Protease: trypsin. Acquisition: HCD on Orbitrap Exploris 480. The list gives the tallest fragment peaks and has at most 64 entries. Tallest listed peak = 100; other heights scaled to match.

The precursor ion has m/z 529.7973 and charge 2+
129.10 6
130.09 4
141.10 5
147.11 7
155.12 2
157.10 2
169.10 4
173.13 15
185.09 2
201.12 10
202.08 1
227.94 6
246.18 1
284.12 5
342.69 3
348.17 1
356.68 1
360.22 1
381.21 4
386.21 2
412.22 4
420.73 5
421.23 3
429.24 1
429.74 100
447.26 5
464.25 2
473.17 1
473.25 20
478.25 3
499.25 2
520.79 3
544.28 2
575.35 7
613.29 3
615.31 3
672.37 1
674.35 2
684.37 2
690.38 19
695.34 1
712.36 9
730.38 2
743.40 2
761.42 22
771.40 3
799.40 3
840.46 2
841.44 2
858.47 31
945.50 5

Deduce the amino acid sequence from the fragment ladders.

The precursor, m/z 529.7973 with charge state 2+, has neutral mass 1057.580 Da.

y ions in order from the C-terminus, measured from water plus a proton (19.018):
y1 147.11: +128.09 = K
y2 246.18: +99.07 = V
y3 360.22: +114.04 = N
y4 447.26: +87.04 = S
y5 575.35: +128.09 = K
y6 690.38: +115.03 = D
y7 761.42: +71.04 = A
y8 858.47: +97.05 = P
y9 945.50: +87.03 = S
MH+ minus the last y ion: 113.09 = L/I

The peptide comes out as LSPADKSNVK, calculated mass 1057.577 Da. The masses do not tell L from I, so that choice is not read from the ladders.

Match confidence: 0.99
Peak annotations:
mz,ion
129.10,y1-H2O
130.09,y1-NH3
141.10,PA-CO internal
147.11,y1
157.10,SP-CO internal
169.10,PA internal
173.13,a2
185.09,SP internal
201.12,b2
202.08,SN internal
246.18,y2
284.12,PAD internal
360.22,y3
381.21,y7++
412.22,PADK internal
420.73,y8-H2O++
421.23,y8-NH3++
429.24,y4-H2O
429.74,y8++
447.26,y4
464.25,y9-H2O++
473.25,y9++
499.25,PADKS internal
520.79,prec-H2O++
575.35,y5
613.29,PADKSN internal
672.37,y6-H2O
690.38,y6
743.40,y7-H2O
761.42,y7
840.46,y8-H2O
841.44,y8-NH3
858.47,y8
945.50,y9